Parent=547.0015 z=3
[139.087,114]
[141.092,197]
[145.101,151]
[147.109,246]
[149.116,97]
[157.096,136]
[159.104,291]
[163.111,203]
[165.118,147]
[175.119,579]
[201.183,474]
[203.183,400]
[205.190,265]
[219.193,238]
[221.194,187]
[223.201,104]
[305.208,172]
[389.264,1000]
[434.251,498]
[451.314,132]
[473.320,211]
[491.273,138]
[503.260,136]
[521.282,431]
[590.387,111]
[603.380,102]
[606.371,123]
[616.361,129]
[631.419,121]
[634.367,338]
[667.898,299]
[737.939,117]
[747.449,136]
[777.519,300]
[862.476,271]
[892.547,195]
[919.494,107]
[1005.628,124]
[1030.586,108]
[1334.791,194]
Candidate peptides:
  (+304.21)-ESILDGLK(+304.21)R, probability 50%
  (+304.21)-ESLIDGIK(+304.21)R, probability 50%
Mass alone cannot separate the I and L versions.
Precursor neutral mass: 1637.983 Da
Peak identities for the leading candidate: 175.119 (y1) | 305.208 (cleaved tag) | 389.264 (y4++) | 434.251 (b1) | 521.282 (b2) | 590.387 (y2-NH3) | 603.380 (y8++) | 606.371 (a3) | 616.361 (b3-H2O) | 634.367 (b3) | 747.449 (b4) | 777.519 (y4) | 862.476 (b5) | 892.547 (y5) | 919.494 (b6) | 1005.628 (y6)

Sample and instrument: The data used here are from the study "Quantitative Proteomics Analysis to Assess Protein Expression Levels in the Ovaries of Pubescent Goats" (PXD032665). Species sampled: Capra hircus. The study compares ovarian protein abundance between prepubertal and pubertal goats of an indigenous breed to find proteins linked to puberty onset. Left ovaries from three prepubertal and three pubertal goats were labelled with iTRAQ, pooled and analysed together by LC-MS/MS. Sample conditions: strain: Anhui white goat; material: ovary; itraq mix: prepubertal and pubertal ovaries. For digestion, trypsin was used. Measurements were performed with Q Exactive HF as the instrument.